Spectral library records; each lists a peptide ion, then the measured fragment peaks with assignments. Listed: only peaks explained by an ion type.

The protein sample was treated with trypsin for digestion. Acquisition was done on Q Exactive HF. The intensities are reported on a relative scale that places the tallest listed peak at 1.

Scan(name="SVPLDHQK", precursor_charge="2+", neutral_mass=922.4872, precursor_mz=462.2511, peak_list=[
    (129.102,0.310,"y1-18"),
    (130.087,0.088,"y1-17"),
    (147.113,0.122,"y1"),
    (159.113,1.000,"a2"),
    (187.108,0.136,"b2"),
    (257.161,0.097,"y2-18"),
    (258.145,0.133,"y2-17"),
    (275.171,0.102,"y2"),
    (326.171,0.088,"internal-PLD"),
    (381.152,0.072,"internal-DHQ"),
    (412.230,0.167,"y3"),
    (527.258,0.224,"y4"),
    (591.288,0.115,"internal-PLDHQ"),
    (622.328,0.059,"y5-18"),
    (640.347,0.222,"y5"),
    (719.384,0.062,"y6-18"),
    (737.394,0.277,"y6")
])
Estimated confidence: firm

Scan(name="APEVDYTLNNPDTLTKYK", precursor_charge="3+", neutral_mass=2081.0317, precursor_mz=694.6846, peak_list=[
    (129.103,1.000,"y1-18"),
    (130.086,0.144,"y1-17"),
    (136.076,0.686,"imm Y"),
    (141.102,0.625,"a2"),
    (147.112,0.212,"y1"),
    (169.097,0.539,"b2"),
    (187.144,0.268,"internal-TL-28"),
    (199.107,0.179,"internal-PE-28"),
    (201.123,0.203,"internal-EV-28"),
    (213.087,0.250,"internal-PD"),
    (215.139,0.187,"internal-TL"),
    (227.103,0.538,"internal-PE"),
    (229.118,0.154,"internal-EV"),
    (230.151,0.294,"internal-TK"),
    (298.142,0.505,"b3"),
    (310.177,0.334,"y2"),
    (314.137,0.218,"internal-PDT"),
    (326.171,0.321,"internal-PEV"),
    (438.273,0.190,"y3"),
    (441.197,0.280,"internal-PEVD"),
    (483.275,0.196,"y8(2+)"),
    (512.233,0.201,"b5"),
    (539.319,0.223,"y4"),
    (753.446,0.278,"y6"),
    (965.517,0.435,"y8")
])
Estimated confidence: firm

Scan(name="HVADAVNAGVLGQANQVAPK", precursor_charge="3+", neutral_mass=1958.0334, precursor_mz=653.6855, peak_list=[
    (129.102,0.842,"y1-18"),
    (130.086,0.140,"y1-17"),
    (147.113,0.329,"y1"),
    (157.098,0.158,"internal-GV"),
    (169.098,0.143,"internal-AP"),
    (171.113,0.160,"internal-VA"),
    (186.087,0.363,"internal-NA"),
    (209.140,0.255,"a2"),
    (226.155,0.128,"y2-18"),
    (237.135,0.346,"b2"),
    (243.109,0.291,"internal-NQ"),
    (244.166,0.849,"y2"),
    (297.155,0.156,"b6(2+)"),
    (299.172,0.193,"internal-LGQ"),
    (314.147,0.261,"internal-QAN"),
    (315.203,0.374,"y3"),
    (413.214,0.167,"internal-ANQV"),
    (414.272,0.136,"y4"),
    (423.199,0.162,"b4"),
    (494.235,0.688,"b5"),
    (565.310,0.161,"a6"),
    (593.306,0.456,"b6"),
    (656.372,0.225,"y6"),
    (707.347,0.509,"b7"),
    (727.408,0.252,"y7"),
    (835.404,1.000,"b9"),
    (912.486,0.531,"y9"),
    (934.473,0.329,"b10"),
    (1025.572,0.179,"y10")
])
Estimated confidence: firm

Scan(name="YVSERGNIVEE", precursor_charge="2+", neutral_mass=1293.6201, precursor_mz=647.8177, peak_list=[
    (130.050,0.225,"y1-18"),
    (136.076,1.000,"imm Y"),
    (148.060,0.213,"y1"),
    (201.123,0.173,"internal-VE-28"),
    (229.118,0.129,"internal-VE"),
    (235.144,0.528,"a2"),
    (259.092,0.645,"y2-18"),
    (263.140,0.116,"b2"),
    (635.317,0.059,"b5"),
    (778.379,0.070,"a7"),
    (789.358,0.057,"b7-17"),
    (806.378,0.431,"b7"),
    (891.468,0.528,"a8"),
    (919.460,0.400,"b8"),
    (990.538,0.362,"a9"),
    (1018.532,0.141,"b9"),
    (1032.496,0.276,"y9"),
    (1147.571,0.054,"b10")
])
Estimated confidence: firm